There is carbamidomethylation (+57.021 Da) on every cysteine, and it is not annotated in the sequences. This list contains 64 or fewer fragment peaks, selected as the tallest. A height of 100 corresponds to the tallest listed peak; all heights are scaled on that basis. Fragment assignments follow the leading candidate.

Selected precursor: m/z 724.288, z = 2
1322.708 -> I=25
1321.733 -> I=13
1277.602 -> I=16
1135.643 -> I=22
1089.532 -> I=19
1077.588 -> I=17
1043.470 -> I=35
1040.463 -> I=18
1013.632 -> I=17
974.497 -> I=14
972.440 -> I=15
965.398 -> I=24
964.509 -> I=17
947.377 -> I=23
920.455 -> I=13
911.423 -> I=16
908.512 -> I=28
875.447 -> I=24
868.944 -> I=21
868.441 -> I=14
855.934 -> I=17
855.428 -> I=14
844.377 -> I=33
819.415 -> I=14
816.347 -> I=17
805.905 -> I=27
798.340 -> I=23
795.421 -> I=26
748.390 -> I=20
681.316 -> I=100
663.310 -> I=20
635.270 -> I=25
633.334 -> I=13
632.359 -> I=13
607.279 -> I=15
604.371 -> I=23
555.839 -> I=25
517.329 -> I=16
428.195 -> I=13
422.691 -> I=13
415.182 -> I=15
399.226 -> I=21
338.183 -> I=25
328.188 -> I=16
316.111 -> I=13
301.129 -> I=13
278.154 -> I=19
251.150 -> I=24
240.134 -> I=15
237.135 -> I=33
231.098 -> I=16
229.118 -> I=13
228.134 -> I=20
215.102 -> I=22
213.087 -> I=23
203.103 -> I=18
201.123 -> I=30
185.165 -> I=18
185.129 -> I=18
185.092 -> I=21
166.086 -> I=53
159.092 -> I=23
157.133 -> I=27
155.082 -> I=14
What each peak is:
| m/z | ion |
|---|---|
| 166.086 | y1 +F |
| 155.082 | b2 +GP |
| 428.195 | b4 +LC |
| 947.377 | b8 |
Candidates:
* GPLCIDCMDGYF, favoured

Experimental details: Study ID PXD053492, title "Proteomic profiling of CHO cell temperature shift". Species sampled: Cricetulus griseus. Experimental condition: strain: CHO-K1 (monoclonal antibody producing); material: cells; medium: SFM-II; treatment: 37 °C (no shift). Digestion enzyme: trypsin. Setup: Orbitrap Eclipse, HCD.